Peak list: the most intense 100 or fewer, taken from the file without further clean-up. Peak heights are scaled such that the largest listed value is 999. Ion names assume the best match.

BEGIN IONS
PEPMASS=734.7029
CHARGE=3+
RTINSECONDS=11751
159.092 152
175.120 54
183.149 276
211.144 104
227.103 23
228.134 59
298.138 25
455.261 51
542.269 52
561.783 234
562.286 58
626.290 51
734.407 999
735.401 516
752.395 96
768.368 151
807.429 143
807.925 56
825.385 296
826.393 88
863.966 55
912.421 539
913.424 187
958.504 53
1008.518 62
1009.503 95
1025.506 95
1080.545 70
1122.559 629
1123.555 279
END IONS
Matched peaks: y_1 +R at 175.120, y_4 +FGY at 542.269, y_6 +PE at 768.368, y_7 +G at 825.385, y_8 +S at 912.421, y_9 +L at 1025.506, y_10 +P at 1122.559, y_10++ at 561.783, b_3 +VAG at 228.134, b_5 +VQ at 455.261, b_8 +PEA at 752.395, b_10 +WA at 1009.503, b_11 +A at 1080.545, int. PL-CO at 183.149, int. PL at 211.144, int. PE at 227.103, int. PEA at 298.138, int. PEAWAA at 626.290, Imm-W at 159.092, y_10++ M+1 at 562.286, y_7 M+1 at 826.393, y_8 M+1 at 913.424, y_10 M+1 at 1123.555
Leading candidate: VAGVQPEAWAAPLSGPEFGYR (prob. 0.95)
Modifications: none; Theoretical neutral mass: 2201.0906 Da; Precursor error: -1.7 ppm; Matched intensity: 66%; Backbone bonds with an ion: 11 of 20; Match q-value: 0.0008; Protein match: 23S rRNA (uracil(1939)-C(5))-methyltransferase RlmD (rlmD, Q88MB9); Residues whose order the peaks leave open: V1-G3, V4-Q5, P6-A8, W9-A10, P16-E17, F18-Y20

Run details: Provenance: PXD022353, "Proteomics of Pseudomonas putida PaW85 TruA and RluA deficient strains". In terms of species, the sample is from Pseudomonas putida KT2440. Recorded for this sample: strain: PaW85 (KT2440 isogenic); material: whole cells; genotype: rluA deletion; medium: M9 glucose + casamino acids; time: mid-log phase. enzyme=trypsin. Spectra were acquired on LTQ Orbitrap XL.